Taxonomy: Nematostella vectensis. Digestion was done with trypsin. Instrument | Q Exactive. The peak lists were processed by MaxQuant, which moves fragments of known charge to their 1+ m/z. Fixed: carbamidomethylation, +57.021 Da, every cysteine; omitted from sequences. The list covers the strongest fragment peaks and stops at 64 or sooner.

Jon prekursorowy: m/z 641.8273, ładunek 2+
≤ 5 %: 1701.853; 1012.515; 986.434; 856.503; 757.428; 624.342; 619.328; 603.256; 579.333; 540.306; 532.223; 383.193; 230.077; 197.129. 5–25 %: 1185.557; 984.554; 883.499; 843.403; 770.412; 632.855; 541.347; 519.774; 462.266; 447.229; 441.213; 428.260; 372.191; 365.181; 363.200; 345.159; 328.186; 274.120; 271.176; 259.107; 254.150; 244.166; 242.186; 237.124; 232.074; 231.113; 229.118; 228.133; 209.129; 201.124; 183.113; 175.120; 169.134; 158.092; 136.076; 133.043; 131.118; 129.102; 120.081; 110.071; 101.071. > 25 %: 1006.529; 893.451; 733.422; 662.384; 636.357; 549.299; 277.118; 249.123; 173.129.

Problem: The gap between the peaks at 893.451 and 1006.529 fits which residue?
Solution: Between the peaks lies a gap of 113.078, matching leucine or isoleucine (L/I), for which the residue mass is 113.084.

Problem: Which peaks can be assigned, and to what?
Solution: 175.120 (y1 +R), 363.200 (y3 +TS), 462.266 (y4 +V), 549.299 (y5 +S), 662.384 (y6 +L), 733.422 (y7 +A), 893.451 (y8 +C), 447.229 (y8++), 1006.529 (y9 +I), 277.118 (b2 +EF), 158.092 (y1-NH3), 259.107 (b2-H2O), 372.191 (b3-H2O), 532.223 (b4-H2O), 603.256 (b5-H2O), 249.123 (a2), 173.129 (int(LS-CO)), 183.113 (int(LS-H2O)), 201.124 (int(LS)), 232.074 (int(CA)), 274.120 (int(IC)), 345.159 (int(ICA)), 120.081 (Imm-F), 133.043 (Imm-C(cam))

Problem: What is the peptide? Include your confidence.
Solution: {"EFICALSVTSR": "confident"}

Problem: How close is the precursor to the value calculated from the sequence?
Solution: Taking 641.8266 as the calculated m/z, the error equals +1.0 ppm.

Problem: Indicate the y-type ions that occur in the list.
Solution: y1, y3, y4, y5, y6, y7, y8 and y9.

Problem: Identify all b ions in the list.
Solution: b2.